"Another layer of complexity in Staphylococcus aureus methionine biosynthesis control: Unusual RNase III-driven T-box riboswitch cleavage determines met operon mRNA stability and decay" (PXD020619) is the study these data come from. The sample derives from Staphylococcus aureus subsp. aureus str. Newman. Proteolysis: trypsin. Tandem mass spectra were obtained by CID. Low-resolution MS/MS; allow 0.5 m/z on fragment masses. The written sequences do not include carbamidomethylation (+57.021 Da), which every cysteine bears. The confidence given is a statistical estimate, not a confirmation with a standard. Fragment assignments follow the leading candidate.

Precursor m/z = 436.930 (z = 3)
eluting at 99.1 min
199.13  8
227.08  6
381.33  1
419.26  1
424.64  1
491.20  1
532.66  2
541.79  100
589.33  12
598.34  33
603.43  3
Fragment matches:
a2 199.13
b2 227.08
y3 381.33
y9^2 541.79
y10-18^2 589.33
y10^2 598.34
ID: LLTDAYK[Label:13C(6)15N(2)]DLLK[Label:13C(6)15N(2)]
Posterior probability: 0.90
Alternative assignments: none
Elemental formula: C48[13C]12H101N9[15N]4O18
Theoretical neutral mass: 1307.7672 Da
Matched intensity: 95%
Backbone bonds with an ion: 3 of 10
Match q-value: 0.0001
Protein match: Foldase protein PrsA (prsA, A6QI23)
Location: 271-281